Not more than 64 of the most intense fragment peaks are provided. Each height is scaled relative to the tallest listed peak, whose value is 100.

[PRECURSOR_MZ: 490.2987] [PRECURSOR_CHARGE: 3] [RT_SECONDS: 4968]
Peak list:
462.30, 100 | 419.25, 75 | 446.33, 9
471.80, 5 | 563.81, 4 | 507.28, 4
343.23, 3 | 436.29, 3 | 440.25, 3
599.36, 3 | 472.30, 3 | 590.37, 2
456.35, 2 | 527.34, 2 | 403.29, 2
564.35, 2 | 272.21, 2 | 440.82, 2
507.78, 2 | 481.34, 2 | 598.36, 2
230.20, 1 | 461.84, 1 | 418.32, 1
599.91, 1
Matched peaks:
y3	343.23
b6^2	436.29
y9^2	440.25
y4	456.35
b7^2	471.80
b8^2	507.28
y5	527.34
b9^2	563.81
b3	590.37
y6	598.36
b10^2	599.36
Hits:
* (tmtpro)-DAVPALAALAPR - 90%
Chemical formula: C60[13C]7H114N16[15N]2O18; Calculated monoisotopic mass: 1467.8734 Da; Precursor error: +0.6 ppm; Share of listed intensity explained: 15%; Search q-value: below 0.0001; Protein match: Trehalose 6-phosphate phosphatase (KY5_3677c, A0A291QB58); Observed mass: 1467.874 Da; Residues the ladder does not order: D1-V3, P4-L6, P11-R12

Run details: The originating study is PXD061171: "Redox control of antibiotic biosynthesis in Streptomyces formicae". Organism of origin: Streptomyces formicae. Biomass from SFM agar (5 days, cellophane) lysed in SDS, chloroform/methanol precipitation, trypsin digestion in SDC, TMT16plex labelling, pooled, high-pH reversed-phase fractionation, LC-MS/MS on Orbitrap Eclipse. The peptides come from proteins digested with trypsin. Instrument = Orbitrap Eclipse; fragmentation = CID. Fragment tolerance: 0.5 m/z.